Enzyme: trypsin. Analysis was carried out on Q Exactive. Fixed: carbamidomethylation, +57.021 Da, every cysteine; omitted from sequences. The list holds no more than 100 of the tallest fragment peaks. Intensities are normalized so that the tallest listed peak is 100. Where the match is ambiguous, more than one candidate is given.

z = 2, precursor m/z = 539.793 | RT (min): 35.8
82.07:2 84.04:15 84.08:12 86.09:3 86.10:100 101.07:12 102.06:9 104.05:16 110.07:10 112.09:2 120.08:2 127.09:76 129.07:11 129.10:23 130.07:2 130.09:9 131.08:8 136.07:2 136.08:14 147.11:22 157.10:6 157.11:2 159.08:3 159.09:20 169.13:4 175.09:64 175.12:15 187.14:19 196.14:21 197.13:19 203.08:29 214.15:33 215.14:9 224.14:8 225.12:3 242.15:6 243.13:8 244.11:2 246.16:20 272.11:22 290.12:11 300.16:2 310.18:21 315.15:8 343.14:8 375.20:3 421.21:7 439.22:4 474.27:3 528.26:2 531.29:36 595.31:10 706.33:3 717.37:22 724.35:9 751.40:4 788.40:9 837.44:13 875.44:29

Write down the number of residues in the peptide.
It has 9 residues.

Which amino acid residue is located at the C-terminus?
It is lysine (K).

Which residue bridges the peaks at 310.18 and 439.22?
That is a gap of 129.04, so it matches glutamate (E) (residue mass 129.04).

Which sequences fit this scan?
QILEGVEYK
Assignment confidence: 0.99
Alternatives: -

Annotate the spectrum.
mz,ion
147.11,y1
310.18,y2
439.22,y3
595.31,y5
724.35,y6
837.44,y7
242.15,b2
129.10,y1-H2O
130.09,y1-NH3
421.21,y3-H2O
706.33,y6-H2O
224.14,b2-H2O
225.12,b2-NH3
751.40,b7-H2O
101.07,a1
214.15,a2
300.16,internal LEG
84.04,imm E-H2O
84.08,imm K-NH3
86.10,imm L/I
102.06,imm E
136.08,imm Y

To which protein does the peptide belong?
HTH-type transcriptional regulator KdgR (kdgR, P76268), residues 162 to 170.

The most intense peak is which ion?
m/z 86.10 is labelled imm L/I, which refers to the immonium ion of leucine or isoleucine.

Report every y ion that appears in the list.
y1, y2, y3, y5, y6 and y7.